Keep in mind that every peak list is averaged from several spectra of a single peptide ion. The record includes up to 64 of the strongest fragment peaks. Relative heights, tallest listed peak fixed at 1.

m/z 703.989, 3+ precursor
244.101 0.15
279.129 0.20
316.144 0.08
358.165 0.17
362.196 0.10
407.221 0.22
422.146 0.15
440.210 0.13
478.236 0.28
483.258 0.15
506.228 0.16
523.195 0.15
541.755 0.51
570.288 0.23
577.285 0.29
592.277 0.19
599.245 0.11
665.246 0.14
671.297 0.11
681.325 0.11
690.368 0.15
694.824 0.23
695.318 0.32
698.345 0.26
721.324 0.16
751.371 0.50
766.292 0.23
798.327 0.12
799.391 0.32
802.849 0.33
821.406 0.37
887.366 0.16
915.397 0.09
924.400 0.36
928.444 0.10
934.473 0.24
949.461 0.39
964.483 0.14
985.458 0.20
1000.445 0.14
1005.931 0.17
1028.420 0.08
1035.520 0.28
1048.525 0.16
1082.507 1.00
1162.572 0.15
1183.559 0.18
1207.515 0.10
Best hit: VYGWYEETPGETQSGHAAK, 99%
Mods: none
Calculated monoisotopic mass: 2108.9439 Da
Bonds covered: 13 of 18
Stretches of unproven order: G3-W4, G15-K19
Marked peaks: 1082.507 (y11) | 541.755 (y11^2) | 924.400 (y17^2) | 802.849 (y15^2) | 799.391 (y8) | 478.236 (a4) | 698.345 (y7) | 570.288 (y6) | 985.458 (y10) | 592.277 (y12^2) | 1183.559 (y12) | 1005.931 (y18^2) | 506.228 (b4) | 887.366 (y16-17^2) | 721.324 (y14^2) | 483.258 (y5) | 422.146 (internal YEE) | 523.195 (internal YEET) | 244.101 (internal GW) | 798.327 (b6) | 681.325 (y7-17) | 928.444 (y9) | 915.397 (y17-18^2) | 1028.420 (b8)

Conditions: organism=Zea mays. The fragments were produced by CID.